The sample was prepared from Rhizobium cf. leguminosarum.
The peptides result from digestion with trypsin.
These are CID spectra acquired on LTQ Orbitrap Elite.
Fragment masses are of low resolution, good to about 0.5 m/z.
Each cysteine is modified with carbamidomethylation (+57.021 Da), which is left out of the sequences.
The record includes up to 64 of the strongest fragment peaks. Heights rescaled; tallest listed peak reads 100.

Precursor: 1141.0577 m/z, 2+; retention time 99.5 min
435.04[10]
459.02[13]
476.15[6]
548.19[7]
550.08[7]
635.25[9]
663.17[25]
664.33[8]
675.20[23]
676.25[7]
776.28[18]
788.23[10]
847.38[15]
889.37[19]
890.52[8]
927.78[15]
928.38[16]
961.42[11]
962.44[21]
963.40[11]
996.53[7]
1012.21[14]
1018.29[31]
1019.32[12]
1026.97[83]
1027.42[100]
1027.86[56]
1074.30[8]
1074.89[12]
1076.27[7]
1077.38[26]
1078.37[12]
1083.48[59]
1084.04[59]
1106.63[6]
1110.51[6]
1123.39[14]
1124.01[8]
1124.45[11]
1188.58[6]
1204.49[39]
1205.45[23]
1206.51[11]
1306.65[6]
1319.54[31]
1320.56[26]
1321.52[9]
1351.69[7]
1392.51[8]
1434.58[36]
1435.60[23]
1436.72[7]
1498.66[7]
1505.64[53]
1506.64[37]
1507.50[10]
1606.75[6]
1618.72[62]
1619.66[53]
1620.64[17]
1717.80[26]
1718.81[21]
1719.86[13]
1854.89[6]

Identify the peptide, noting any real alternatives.
EIPTHVIGDDWETLSEAVNR
Confidence: 98%

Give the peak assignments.
550.08: a5, 675.20: y6, 676.25: y6 M+1, 788.23: y7, 847.38: b8, 889.37: y8, 890.52: y8 M+1, 962.44: b9, 963.40: b9 M+1, 1018.29: y9, 1019.32: y9 M+1, 1077.38: b10, 1078.37: b10 M+1, 1204.49: y10, 1205.45: y10 M+1, 1319.54: y11, 1320.56: y11 M+1, 1392.51: b12, 1434.58: y12, 1435.60: y12 M+1, 1606.75: b14